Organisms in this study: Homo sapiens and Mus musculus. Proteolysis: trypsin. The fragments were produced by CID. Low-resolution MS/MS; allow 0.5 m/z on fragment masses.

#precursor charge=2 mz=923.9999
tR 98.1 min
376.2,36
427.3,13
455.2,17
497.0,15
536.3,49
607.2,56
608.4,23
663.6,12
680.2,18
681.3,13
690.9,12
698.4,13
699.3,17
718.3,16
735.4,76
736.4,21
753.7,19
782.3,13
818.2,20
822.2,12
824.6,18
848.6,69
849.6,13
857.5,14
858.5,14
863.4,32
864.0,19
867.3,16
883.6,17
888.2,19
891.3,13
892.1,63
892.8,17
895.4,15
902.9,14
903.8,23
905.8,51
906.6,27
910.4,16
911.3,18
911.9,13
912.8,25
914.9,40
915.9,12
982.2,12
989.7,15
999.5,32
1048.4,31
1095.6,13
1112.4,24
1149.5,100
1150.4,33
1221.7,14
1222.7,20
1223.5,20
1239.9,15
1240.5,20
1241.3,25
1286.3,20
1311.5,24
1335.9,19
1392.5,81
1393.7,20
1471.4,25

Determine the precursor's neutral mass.
It is 1845.985 Da, since (m/z − 1.00728) × 2 gives that value.

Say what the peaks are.
mz,ion
376.2,y1 +K(tmt)
536.3,y2 +C(cam)
607.2,y3 +A
735.4,y4 +Q
848.6,y5 +I
1048.4,y7 +EA
1149.5,y8 +T
1335.9,y10 +SV
1392.5,y11 +G
455.2,b4
698.4,b7 +GSV
999.5,b10 +TEA
1112.4,b11 +I
1240.5,b12 +Q
1311.5,b13 +A
718.3,y4-NH3
680.2,b7-H2O
782.3,b8-NH3
910.4,b9-H2O
911.3,b9-NH3
914.9,p-H2O²⁺
608.4,y3 isotope
736.4,y4 isotope
849.6,y5 isotope
1150.4,y8 isotope

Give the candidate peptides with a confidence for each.
VNQIGSVTEAIQAC(cam)K(tmt)
P(correct): 0.99

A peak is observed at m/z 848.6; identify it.
m/z 848.6 represents y5, namely the last 5 residues (IQACK), charge 1+.